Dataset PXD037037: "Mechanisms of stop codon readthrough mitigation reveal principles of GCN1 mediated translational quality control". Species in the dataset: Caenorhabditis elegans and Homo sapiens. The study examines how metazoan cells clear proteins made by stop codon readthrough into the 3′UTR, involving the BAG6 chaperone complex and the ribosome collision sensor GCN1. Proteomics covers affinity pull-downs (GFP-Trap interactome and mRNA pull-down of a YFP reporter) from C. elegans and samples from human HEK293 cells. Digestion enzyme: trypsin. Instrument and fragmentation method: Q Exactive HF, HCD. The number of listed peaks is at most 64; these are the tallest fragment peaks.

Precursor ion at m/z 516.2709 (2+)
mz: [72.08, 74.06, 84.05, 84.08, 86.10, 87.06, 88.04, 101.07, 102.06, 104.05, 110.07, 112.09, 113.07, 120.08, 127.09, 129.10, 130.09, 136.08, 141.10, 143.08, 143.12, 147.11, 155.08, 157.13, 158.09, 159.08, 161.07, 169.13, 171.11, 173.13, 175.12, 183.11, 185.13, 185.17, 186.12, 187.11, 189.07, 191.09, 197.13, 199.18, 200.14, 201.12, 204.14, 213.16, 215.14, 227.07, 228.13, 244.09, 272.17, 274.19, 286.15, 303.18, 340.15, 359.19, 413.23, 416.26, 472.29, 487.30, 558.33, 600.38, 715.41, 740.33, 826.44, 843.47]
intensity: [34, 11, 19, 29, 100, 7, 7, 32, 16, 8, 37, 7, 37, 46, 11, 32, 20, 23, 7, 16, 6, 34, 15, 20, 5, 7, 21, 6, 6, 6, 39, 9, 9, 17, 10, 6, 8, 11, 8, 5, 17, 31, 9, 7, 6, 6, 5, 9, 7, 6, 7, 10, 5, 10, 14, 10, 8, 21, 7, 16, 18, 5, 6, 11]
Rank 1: GMQDLAIQR
Assignment confidence: 0.99
Also possible: none in contention
Modified residues: none | Calculated monoisotopic mass: 1030.5230 Da | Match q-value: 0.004 | Organism: Caenorhabditis elegans | Neutral mass: 1030.527 Da | Termini: one end was not made by the enzyme | Order not fixed by the main ion series: G1-M2
Annotated peaks: immonium Q-NH3 at 84.05; immonium L/I at 86.10; immonium D at 88.04; immonium Q at 101.07; immonium M at 104.05; immonium R-NH3 at 112.09; y1-NH3 at 158.09; a2 at 161.07; y1 at 175.12; b2 at 189.07; y2-NH3 at 286.15; y2 at 303.18; y7-H2O(2+) at 413.23; y3 at 416.26; y4 at 487.30; y5 at 600.38; y6 at 715.41; y7-NH3 at 826.44; y7 at 843.47